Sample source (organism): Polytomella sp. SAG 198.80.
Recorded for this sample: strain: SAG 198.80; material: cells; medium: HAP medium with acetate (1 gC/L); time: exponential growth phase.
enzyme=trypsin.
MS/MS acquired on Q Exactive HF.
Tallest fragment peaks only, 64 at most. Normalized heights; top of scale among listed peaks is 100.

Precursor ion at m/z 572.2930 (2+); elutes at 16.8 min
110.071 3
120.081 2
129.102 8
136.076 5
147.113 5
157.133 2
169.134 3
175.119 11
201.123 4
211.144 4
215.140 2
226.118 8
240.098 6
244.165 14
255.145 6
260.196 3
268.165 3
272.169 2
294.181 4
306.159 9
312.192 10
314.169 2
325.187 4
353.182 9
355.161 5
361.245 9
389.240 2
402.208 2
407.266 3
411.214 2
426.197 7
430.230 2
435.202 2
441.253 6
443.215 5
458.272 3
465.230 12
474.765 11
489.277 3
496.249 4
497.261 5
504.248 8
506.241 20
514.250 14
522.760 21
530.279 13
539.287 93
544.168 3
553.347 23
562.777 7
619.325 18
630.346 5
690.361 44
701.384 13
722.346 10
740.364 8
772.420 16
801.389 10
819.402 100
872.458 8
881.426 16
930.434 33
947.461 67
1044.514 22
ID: VPQEAIAEMR (very high)
PTMs: none
Chemical formula: C48H82N14O16S
Theoretical neutral mass: 1142.5754 Da
Precursor error: -3.4 ppm
Intensity explained: 64%
Cleavages seen: 9 of 9
Protein: leucine--tRNA ligase (PPAR00522_LOCUS6220, A0A7S0UUZ6)
Observed mass: 1142.571 Da
Fragment ions:
y1	175.12
y2	306.16
y3	435.20
y4	506.24
y5	619.33
y6	690.36
y7	819.40
y8	947.46
y9	1044.51
y9(2+)	522.76
b3	325.19
y7-H2O	801.39
y8-NH3	930.43
y8-H2O(2+)	465.23
y9-NH3(2+)	514.25
a2	169.13
internal PQ	226.12
internal EAI	314.17
internal PQE	355.16
internal PQEA	426.20
internal PQEAI	539.29